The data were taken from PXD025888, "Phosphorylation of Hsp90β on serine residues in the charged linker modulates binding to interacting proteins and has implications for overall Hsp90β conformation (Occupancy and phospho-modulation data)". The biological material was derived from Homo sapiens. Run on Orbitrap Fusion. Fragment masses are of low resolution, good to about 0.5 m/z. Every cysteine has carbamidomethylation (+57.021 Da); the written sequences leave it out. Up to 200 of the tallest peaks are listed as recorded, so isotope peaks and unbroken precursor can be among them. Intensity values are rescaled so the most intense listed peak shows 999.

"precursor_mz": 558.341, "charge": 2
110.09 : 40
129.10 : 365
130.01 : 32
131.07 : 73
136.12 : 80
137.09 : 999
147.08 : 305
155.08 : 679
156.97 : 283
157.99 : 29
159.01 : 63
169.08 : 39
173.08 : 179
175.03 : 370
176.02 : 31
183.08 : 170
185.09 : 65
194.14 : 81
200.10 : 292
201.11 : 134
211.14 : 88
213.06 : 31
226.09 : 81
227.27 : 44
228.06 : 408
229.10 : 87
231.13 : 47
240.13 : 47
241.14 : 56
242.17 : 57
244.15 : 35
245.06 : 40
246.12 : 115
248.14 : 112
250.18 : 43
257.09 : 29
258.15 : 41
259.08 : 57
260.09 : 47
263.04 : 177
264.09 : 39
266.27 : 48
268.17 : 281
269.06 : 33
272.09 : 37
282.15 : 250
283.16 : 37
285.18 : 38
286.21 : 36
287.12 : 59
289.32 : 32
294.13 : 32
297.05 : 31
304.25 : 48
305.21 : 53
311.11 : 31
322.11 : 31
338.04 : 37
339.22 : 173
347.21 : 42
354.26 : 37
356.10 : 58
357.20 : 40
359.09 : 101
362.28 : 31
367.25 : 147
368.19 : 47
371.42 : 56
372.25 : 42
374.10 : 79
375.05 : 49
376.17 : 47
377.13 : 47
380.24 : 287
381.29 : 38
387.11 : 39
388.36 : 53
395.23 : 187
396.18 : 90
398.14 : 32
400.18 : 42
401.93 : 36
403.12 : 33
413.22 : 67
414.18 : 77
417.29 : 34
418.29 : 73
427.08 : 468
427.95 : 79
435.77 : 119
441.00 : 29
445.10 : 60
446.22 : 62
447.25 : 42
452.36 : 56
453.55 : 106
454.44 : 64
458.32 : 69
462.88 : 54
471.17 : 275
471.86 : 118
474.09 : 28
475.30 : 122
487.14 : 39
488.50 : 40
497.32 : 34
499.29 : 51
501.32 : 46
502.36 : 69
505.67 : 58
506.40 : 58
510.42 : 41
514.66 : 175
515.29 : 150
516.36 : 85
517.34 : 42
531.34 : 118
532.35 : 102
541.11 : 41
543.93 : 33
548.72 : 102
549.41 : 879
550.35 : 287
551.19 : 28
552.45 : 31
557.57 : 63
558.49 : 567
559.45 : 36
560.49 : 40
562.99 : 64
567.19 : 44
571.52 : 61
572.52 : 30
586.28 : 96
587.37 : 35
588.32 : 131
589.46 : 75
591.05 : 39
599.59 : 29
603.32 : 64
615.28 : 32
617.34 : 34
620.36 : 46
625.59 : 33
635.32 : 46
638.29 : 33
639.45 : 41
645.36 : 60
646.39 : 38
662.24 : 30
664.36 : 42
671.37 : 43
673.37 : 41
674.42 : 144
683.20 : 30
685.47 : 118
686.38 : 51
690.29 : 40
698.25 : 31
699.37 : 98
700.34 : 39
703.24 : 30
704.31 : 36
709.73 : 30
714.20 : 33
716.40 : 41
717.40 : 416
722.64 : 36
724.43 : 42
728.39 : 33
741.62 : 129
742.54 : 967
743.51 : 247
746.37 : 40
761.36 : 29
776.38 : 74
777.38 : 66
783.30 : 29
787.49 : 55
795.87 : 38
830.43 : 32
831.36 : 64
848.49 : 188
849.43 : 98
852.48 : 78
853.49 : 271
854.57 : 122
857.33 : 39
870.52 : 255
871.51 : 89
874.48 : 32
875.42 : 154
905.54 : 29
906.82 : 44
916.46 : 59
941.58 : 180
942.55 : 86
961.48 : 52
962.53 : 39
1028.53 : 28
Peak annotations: {"155.08": "y1", "268.17": "y2", "339.22": "y3", "452.36": "y4", "685.47": "y6", "742.54": "y7", "870.52": "y8", "435.77": "y8++", "941.58": "y9", "175.03": "b2", "246.12": "b3", "374.10": "b4", "567.19": "b6", "664.36": "b7", "848.49": "b9", "961.48": "b10", "137.09": "y1-H2O", "853.49": "y8-NH3", "156.97": "b2-H2O", "228.06": "b3-H2O", "356.10": "b4-H2O", "830.43": "b9-H2O", "147.08": "a2", "686.38": "y6 13C", "743.51": "y7 13C", "849.43": "b9 13C", "854.57": "y8-NH3 13C", "871.51": "y8 13C", "942.55": "y9 13C", "962.53": "b10 13C"}
Possible identities:
1. SSAQGK[+8.0142]PLALK[+8.0142] - 99%
Modified residues: a heavy SILAC label on K6 and a heavy SILAC label on K11
Molecular formula: C36[13C]12H86N10[15N]4O15
Backbone bonds with an ion: 9 of 10
Neutral mass: 1114.667 Da